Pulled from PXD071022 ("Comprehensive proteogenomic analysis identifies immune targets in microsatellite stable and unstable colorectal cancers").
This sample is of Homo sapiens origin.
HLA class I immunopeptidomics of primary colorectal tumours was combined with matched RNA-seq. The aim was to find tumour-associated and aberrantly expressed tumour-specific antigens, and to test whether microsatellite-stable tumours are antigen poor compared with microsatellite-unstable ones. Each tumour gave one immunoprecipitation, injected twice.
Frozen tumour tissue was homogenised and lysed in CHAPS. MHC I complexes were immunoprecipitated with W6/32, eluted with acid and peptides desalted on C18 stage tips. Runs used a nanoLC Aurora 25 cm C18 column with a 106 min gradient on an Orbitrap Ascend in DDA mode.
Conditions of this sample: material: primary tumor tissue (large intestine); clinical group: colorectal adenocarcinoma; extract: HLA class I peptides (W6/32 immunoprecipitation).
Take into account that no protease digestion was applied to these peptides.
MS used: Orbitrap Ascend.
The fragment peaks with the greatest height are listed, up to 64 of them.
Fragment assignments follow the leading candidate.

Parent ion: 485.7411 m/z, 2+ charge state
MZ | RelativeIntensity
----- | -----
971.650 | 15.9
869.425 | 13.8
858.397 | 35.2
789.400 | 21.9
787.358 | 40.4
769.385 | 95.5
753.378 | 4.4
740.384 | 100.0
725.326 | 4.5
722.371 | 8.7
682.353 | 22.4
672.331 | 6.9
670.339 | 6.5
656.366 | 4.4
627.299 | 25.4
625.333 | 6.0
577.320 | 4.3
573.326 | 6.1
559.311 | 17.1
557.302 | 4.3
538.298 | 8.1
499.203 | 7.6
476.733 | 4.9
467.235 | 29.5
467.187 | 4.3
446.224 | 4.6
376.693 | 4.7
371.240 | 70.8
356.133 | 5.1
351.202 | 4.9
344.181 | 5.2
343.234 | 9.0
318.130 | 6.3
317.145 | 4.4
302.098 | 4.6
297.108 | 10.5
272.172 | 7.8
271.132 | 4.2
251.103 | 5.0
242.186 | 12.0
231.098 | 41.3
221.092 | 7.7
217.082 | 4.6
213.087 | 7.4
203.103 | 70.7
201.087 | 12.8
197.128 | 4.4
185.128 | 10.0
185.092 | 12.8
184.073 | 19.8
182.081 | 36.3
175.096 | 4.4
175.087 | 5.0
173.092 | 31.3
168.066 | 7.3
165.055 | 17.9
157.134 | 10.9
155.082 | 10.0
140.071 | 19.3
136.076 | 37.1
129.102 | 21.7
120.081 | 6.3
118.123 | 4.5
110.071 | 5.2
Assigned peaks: 182.081 -> y1 +Y, 297.108 -> y2 +D, 499.203 -> y4 +TT, 627.299 -> y5 +K, 740.384 -> y6 +L, 869.425 -> y7 +E, 231.098 -> b2 +TE, 344.181 -> b3 +L, 573.326 -> b5 +KT, 789.400 -> b7 +TD, 722.371 -> y6-H2O, 213.087 -> b2-H2O, 656.366 -> b6-H2O, 203.103 -> a2, 476.733 -> precursor-H2O(2+), 318.130 -> int TTD, 343.234 -> int LKT, 446.224 -> int KTTD, 136.076 -> imm Y
Sequence: TELKTTDY
Reliability: 0.99
Molecular formula: C42H67N9O17 | Theoretical neutral mass: 969.4655 Da | Precursor error: +2.2 ppm | Intensity explained: 40% | Bonds covered: 7 of 7 | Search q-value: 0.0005 | Source protein: Versican core protein (VCAN, P13611) | Taxon: Homo sapiens | Neutral mass: 969.468 Da | Residues the ladder does not order: none
Likely interfering peptide: IADDADPRV (2+, m/z 486.24): 185.128 -> b2, 371.240 -> y3, 557.302 -> y5, 672.331 -> y6, 787.358 -> y7, 858.397 -> y8